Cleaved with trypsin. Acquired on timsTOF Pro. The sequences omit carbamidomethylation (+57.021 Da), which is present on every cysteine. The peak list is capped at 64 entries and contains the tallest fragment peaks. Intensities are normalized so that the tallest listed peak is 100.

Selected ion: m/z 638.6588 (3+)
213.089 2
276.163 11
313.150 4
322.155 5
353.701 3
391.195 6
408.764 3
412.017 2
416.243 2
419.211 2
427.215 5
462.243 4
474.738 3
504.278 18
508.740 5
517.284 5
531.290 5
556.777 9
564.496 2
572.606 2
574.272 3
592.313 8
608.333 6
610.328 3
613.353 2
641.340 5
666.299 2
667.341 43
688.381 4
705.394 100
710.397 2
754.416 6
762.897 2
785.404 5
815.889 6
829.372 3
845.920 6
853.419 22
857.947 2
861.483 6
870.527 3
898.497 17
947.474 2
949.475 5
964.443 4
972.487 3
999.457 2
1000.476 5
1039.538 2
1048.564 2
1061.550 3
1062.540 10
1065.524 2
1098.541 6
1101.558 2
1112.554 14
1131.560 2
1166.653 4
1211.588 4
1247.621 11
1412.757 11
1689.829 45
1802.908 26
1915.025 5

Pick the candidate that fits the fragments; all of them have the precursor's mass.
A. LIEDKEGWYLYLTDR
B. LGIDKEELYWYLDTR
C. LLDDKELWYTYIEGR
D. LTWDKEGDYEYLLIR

The answer is B. For the b and y ions, the match counts are 5 for A, 12 for B, 0 for C and 0 for D.

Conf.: very high
Ions assigned: 276.163 [y2], 391.195 [y3], 427.215 [y6^2+], 504.278 [y4], 508.740 [y7^2+], 556.777 [y8-NH3^2+], 667.341 [y5], 785.404 [b7], 815.889 [y12^2+], 853.419 [y6], 898.497 [b8], 999.457 [y7-NH3], 1061.550 [b9], 1112.554 [y8-NH3], 1247.621 [b10]
Likely also present: ILYNHLWDGVPSQVFK [z=3] - 641.340 [b5], 705.394 [y6], 861.483 [y8], 1689.829 [y14]